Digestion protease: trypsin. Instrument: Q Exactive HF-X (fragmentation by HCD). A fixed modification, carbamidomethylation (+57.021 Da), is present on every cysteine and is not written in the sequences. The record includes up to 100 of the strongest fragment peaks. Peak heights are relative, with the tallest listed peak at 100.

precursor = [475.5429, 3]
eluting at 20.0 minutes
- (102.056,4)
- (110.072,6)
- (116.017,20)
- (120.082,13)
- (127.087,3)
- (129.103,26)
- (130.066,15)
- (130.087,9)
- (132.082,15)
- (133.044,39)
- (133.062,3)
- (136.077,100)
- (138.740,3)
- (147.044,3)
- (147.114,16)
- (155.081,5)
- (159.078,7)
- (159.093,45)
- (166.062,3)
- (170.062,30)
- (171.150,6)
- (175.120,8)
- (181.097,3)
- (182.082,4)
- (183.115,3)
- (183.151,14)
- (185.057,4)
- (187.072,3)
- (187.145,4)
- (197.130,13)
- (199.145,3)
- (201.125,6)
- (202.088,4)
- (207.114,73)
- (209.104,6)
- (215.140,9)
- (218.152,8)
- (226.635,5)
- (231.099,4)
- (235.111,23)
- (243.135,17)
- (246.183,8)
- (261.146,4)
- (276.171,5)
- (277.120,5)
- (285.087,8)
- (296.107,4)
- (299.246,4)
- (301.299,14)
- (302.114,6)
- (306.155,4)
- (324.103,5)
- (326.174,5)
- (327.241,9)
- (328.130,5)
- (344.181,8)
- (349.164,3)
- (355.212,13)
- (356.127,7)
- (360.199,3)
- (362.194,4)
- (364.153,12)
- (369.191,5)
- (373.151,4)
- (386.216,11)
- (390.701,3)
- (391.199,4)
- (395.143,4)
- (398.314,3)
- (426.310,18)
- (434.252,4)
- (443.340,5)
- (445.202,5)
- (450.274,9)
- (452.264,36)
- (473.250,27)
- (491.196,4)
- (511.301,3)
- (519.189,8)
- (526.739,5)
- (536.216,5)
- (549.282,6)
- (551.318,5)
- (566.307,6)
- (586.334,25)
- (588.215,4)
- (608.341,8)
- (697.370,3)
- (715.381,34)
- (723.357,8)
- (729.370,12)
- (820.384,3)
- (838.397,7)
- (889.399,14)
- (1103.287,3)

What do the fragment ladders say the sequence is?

Precursor record: m/z 475.5429 | charge 3+ | neutral mass 1423.607 Da.

y ions read from the C-terminal end; the starting point is water plus a proton (19.018):
y1 147.114: +128.096 = K
y2 218.152: +71.038 = A
y3 355.212: +137.060 = H
y4 452.264: +97.052 = P
y5 566.307: +114.043 = N
y6 729.370: +163.063 = Y
y7 889.399: +160.029 = C(+57.02)
Difference between MH+ and the last y ion: 535.22 = a stretch of undetermined residues

b ladder, starting at 1.007 for a proton, read from the N-terminus:
b2 302.114: +301.107 = a gap consistent with D + W
b3 373.151: +71.037 = A
b4 536.216: +163.065 = Y

These steps get as far as (301.107 Da)AYCYNPHAK, leaving the gaps open.

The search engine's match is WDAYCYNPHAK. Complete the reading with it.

- WD: calculated 301.106, observed 301.107
Peptide mass: 1423.598 Da (calculated).

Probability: 99%
Annotated peaks: 136.077 Y immonium; 159.093 W immonium; 133.044 C(cam) immonium; 452.264 y4; 129.103 y1-H2O; 147.114 y1; 889.399 y7; 355.212 y3; 729.370 y6; 130.087 y1-NH3; 218.152 y2; 110.072 H immonium; 201.125 y2-NH3; 566.307 y5; 549.282 y5-NH3; 302.114 b2; 445.202 y7 2+; 536.216 b4; 226.635 y4 2+; 526.739 y8 2+; 395.143 int. AYC; 434.252 y4-H2O; 373.151 b3; 306.155 int. PHA; 349.164 int. NPH
Probable co-eluting peptide: SFEISPNR [z=2] - 175.120 y1; 235.111 b2; 364.153 b3; 386.216 y3; 473.250 y4; 586.334 y5; 715.381 y6